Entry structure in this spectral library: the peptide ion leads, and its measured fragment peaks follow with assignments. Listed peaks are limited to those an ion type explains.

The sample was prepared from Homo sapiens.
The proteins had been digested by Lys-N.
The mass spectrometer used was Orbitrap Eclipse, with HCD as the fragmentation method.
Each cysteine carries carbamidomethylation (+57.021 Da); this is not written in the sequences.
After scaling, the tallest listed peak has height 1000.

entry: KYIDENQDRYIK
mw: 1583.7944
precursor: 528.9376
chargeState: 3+
mz_array: [129.102, 130.086, 136.076, 147.113, 520.277, 533.268, 581.773, 590.784, 647.327, 649.312, 728.856, 1180.571]
intensity_array: [1000, 185, 297, 179, 91, 98, 154, 165, 287, 149, 272, 177]
assignment: ["y1-18", "y1-17", "Imm-Y", "y1", "b4", "y8^2+", "b9^2+", "y9^2+", "y10^2+", "b5", "y11^2+", "y9"]
Probability correct: 0.99